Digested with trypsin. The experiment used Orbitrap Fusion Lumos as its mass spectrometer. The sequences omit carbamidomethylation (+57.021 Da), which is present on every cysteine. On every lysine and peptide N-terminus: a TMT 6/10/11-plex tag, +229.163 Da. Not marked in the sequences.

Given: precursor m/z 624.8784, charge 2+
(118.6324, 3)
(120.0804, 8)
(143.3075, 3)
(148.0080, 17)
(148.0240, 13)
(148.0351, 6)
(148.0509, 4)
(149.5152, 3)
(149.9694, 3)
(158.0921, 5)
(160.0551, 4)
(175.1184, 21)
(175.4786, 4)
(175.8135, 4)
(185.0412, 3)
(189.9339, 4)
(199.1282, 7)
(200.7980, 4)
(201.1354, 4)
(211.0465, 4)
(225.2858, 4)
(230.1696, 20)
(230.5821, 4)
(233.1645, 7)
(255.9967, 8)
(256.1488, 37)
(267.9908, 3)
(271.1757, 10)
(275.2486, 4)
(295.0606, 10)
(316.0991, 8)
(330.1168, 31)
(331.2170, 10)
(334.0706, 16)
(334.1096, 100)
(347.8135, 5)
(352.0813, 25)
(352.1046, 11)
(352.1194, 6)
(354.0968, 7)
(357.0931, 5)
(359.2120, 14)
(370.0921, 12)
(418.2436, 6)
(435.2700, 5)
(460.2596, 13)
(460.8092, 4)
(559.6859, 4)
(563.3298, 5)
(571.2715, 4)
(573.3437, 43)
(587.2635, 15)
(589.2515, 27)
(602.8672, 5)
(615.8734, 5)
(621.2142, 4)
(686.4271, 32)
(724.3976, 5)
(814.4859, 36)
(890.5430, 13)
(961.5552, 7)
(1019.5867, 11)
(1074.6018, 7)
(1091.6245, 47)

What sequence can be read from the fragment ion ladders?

Since the precursor at m/z 624.8784 has charge 2+, its neutral mass is 1247.742 Da.

y series, read from the C-terminus, beginning at water plus a proton (19.018):
y1 175.1184: +156.1006 = R
y3 435.2700: +260.1516 = a gap that may be F + L/I (this step gives no order)
y4 563.3298: +128.0598 = Q
y 890.5430: +327.2132 = residues left unassigned
Interval from the last y ion to the full peptide (MH+): 358.21 = E with the terminal +229.16

Beginning at a proton (1.007), read the b ions from the N-terminus:
b1 359.2120: +358.2047 = E with the terminal +229.16
b2 460.2596: +101.0476 = T
b3 573.3437: +113.0841 = L/I
b4 686.4271: +113.0834 = L/I
b5 814.4859: +128.0588 = Q
b6 961.5552: +147.0693 = F
From the last b ion to the whole peptide (MH+, less water): 269.18 = a gap that may be L/I + R (this step gives no order)

Between the cleavages of b 961.5552 and y 175.1184, by the precursor mass: 113.08 = L/I

Sequence matched: ETLIQFLR (theoretical mass 1247.744 Da). The steps do not tell L from I, so the letters chosen there are not shown by the ladders.

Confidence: 0.99
Peak identities: 120.0804: imm. F | 158.0921: y1-NH3 | 175.1184: y1 | 230.1696: intact tag | 271.1757: y2-NH3 | 331.2170: a1 | 359.2120: b1 | 418.2436: y3-NH3 | 435.2700: y3 | 460.2596: b2 | 563.3298: y4 | 573.3437: b3 | 615.8734: prec-H2O 2+ | 686.4271: b4 | 814.4859: b5 | 890.5430: y7 | 961.5552: b6